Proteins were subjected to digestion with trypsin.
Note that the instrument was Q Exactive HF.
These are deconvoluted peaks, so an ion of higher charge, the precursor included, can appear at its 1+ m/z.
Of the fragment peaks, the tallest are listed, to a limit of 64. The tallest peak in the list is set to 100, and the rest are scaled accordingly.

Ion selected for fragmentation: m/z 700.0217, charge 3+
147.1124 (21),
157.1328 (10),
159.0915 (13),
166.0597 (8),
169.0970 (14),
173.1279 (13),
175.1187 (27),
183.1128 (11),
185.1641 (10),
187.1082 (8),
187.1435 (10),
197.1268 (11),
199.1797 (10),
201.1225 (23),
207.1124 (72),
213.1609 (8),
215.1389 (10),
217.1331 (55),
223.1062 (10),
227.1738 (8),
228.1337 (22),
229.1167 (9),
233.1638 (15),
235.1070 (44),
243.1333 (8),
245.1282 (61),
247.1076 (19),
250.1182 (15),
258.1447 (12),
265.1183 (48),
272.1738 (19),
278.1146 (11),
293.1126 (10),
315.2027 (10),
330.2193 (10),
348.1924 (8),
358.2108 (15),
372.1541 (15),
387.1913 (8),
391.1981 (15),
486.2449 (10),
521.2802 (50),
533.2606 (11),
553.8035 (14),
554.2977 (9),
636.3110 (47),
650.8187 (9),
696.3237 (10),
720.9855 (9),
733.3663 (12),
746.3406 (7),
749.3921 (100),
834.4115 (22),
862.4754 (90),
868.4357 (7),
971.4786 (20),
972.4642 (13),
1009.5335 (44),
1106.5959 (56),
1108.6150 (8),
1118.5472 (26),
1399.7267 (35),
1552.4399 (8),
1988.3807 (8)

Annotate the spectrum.
y1 = 147.1124, a2 = 207.1124, b2 = 235.1070, y2-H2O = 258.1447, b3 = 348.1924, y3-NH3 = 387.1913, y8^2+ = 486.2449, y4 = 533.2606, y6 = 733.3663, y7 = 834.4115, y8 = 971.4786, y9 = 1118.5472

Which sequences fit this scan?
YALNYLELFHTSIEQEK
Estimated confidence: secure, 99%